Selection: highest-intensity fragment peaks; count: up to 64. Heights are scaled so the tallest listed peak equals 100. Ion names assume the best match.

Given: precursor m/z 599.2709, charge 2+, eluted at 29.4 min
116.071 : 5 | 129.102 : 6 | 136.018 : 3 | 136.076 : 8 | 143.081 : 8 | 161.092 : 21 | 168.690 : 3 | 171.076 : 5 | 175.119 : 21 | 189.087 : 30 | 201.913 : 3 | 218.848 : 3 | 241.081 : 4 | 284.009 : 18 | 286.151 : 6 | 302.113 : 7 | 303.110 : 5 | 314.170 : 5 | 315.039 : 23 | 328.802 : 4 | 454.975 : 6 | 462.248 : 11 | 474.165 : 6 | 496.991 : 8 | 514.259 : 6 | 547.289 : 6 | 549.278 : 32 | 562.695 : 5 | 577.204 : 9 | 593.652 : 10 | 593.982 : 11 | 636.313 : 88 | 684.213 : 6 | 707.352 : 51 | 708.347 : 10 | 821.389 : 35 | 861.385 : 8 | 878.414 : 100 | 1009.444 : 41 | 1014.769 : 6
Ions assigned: 175.119 = y1; 462.248 = y4; 549.278 = y5; 636.313 = y6; 707.352 = y7; 821.389 = y8; 878.414 = y9; 1009.444 = y10; 189.087 = b2; 861.385 = y9-NH3; 171.076 = b2-H2O; 302.113 = b3-H2O; 474.165 = b5-NH3; 161.092 = a2; 303.110 = int. MGN
Putative IDs:
* TSMGNASSGMVR	99%
Mods: none | Elemental formula: C45H80N16O18S2 | Backbone bonds with an ion: 8 of 11 | Source protein: E3 ubiquitin-protein ligase RNF113A (RNF113A, O15541) | Observed mass: 1196.527 Da

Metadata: The sample is from Homo sapiens. Fragmentation = HCD.